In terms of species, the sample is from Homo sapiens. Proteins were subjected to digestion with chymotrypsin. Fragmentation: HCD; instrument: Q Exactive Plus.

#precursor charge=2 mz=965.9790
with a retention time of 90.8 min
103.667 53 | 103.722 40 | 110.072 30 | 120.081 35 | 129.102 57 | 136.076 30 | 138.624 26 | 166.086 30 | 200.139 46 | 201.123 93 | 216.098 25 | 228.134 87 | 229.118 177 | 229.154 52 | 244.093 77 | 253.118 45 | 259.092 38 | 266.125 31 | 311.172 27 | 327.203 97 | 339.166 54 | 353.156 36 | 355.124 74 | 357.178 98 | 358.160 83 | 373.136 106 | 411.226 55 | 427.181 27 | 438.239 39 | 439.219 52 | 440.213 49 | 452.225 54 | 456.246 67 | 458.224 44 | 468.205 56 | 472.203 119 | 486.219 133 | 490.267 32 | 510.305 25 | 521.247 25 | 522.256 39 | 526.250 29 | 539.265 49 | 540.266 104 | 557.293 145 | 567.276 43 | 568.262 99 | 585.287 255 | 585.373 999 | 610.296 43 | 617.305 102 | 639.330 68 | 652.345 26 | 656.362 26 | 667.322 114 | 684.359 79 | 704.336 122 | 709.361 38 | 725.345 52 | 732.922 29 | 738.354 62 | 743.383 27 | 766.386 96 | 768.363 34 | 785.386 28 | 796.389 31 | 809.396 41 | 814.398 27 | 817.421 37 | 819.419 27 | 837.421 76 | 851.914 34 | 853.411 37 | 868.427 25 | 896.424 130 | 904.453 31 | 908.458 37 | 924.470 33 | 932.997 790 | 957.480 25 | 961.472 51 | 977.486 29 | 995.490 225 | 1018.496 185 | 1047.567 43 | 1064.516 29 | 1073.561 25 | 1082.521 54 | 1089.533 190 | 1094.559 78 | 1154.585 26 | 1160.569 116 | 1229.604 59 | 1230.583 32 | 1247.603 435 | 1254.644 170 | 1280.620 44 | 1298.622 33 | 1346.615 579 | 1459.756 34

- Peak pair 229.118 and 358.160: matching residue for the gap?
  Measured gap 129.042 versus residue mass 129.043: a match to glutamate (E).

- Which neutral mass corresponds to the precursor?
  1929.943 Da = 2 × (m/z − 1.00728).

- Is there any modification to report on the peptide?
  No modification to report.

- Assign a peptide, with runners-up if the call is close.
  {"VEENLVSAAGGSISHQVSF": 0.99}

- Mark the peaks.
  imm(H) 110.072, imm(F) 120.081, y1 166.086, a2 201.123, b2 229.118, y2 253.118, NLV internal 327.203, ENL-H2O internal 339.166, SHQ internal 353.156, EEN-H2O internal 355.124, ENL internal 357.178, b3 358.160, EEN internal 373.136, SHQV internal 452.225, ENLV internal 456.246, b4 472.203, EENL internal 486.219, a5 557.293, b5-H2O 567.276, b5-NH3 568.262, b5 585.287, y5 617.305, a6 656.362, b6 684.359, y6 704.336, y7 817.421, y8 904.453, y9 961.472, y10 1018.496, y11 1089.533, y12 1160.569, y13-NH3 1230.583, y13 1247.603, y15 1459.756

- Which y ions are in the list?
  y1, y2, y5, y6, y7, y8, y9, y10, y11, y12, y13 and y15.

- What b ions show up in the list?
  b2, b3, b4, b5 and b6.